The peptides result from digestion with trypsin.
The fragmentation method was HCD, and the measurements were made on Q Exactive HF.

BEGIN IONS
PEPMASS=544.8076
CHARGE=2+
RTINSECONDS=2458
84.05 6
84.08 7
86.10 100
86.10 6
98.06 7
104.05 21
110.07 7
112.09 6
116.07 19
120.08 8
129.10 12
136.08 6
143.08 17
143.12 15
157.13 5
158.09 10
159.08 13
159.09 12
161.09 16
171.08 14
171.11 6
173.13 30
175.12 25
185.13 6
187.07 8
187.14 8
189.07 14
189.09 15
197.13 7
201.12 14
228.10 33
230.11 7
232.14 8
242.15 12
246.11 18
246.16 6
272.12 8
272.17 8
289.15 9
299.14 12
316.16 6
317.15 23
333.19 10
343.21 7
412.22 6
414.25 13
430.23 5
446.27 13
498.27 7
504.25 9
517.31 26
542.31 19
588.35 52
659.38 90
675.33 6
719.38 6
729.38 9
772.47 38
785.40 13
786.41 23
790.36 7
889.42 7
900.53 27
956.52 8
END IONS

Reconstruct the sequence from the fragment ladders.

Precursor (2+) at m/z 544.8076: neutral mass 1087.601 Da.

With water plus a proton (19.018) as the starting point, the y ladder from the C-terminus reads:
y1 175.12: +156.10 = R
y2 232.14: +57.02 = G
y3 333.19: +101.05 = T
y4 446.27: +113.08 = L/I
y5 517.31: +71.04 = A
y6 588.35: +71.04 = A
y7 659.38: +71.03 = A
y8 772.47: +113.09 = L/I
y? 900.53: +128.06 = perhaps Q, or A + G (order unknown)
Interval from the last y ion to the full peptide (MH+): 188.08 = perhaps G + M, or S + T (order unknown)

b series (read from the N-terminus; start 1.007, a proton):
b2 189.09: +188.08 = perhaps S + T (order unknown)
b3 246.11: +57.02 = G
b4 317.15: +71.04 = A
b5 430.23: +113.08 = L/I

The steps fix [gap 188.08]GALAAALTGR, where a mass stands for residues that they leave open. L is written for L/I.

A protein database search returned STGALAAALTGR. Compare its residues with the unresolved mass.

ST accounts for the 188.08 gap (calc. 188.080).
Whole peptide: calculated 1087.599 Da, measured 1087.601.

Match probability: 0.99
Explained peaks: imm(L/I) at 86.10, imm(R-17) at 112.09, internal AA at 143.08, internal AL-28 at 157.13, y1-17 at 158.09, internal TG at 159.08, a2 at 161.09, b2-18 at 171.08, y1 at 175.12, internal AL at 185.13, b2 at 189.09, b3-18 at 228.10, internal TGA at 230.11, y2 at 232.14, internal GAL at 242.15, b3 at 246.11, a4 at 289.15, b4-18 at 299.14, y3-17 at 316.16, b4 at 317.15, y3 at 333.19, b5-18 at 412.22, b5 at 430.23, y4 at 446.27, y5 at 517.31, y6 at 588.35, y7 at 659.38, y8 at 772.47, y10 at 900.53